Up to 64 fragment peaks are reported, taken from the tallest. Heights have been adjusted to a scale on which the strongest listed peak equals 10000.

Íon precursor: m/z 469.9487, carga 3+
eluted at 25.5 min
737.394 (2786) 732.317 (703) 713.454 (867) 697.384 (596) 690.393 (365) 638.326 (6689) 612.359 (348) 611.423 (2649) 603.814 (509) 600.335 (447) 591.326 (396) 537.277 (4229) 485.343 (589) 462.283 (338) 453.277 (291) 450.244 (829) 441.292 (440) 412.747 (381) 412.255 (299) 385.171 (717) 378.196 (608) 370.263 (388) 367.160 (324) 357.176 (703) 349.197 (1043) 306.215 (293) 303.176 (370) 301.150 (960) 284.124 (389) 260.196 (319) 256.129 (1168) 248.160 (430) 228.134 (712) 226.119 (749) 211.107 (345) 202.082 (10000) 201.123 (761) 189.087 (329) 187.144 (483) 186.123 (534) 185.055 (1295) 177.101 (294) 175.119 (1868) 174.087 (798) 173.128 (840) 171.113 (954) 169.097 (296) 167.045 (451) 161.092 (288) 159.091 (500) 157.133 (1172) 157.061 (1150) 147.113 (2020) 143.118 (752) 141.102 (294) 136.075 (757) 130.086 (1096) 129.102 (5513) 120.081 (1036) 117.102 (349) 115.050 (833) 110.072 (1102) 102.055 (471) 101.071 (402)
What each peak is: 129.102 = y1-H2O+; 737.394 = b7+; 147.113 = y1+; 157.133 = a2+; 110.072 = imm(H); 130.086 = y1-NH3+; 102.055 = imm(E); 101.071 = imm(Q); 612.359 = y11++; 260.196 = y2+
Best candidate: AIHKETGQIVAIK [highly likely]
Monoisotopic mass: 1406.8245 Da
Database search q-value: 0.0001
Precursor neutral mass: 1406.824 Da
Order not fixed by the main ion series: A1-I2, H3-G7, Q8-A11

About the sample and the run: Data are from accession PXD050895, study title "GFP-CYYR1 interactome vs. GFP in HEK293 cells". The sample was taken from Homo sapiens. Sample conditions: strain: HEK293; material: cell lysate; extract: GFP-Trap affinity pull-down. Proteins were subjected to digestion with trypsin. These are HCD spectra acquired on Q Exactive HF-X.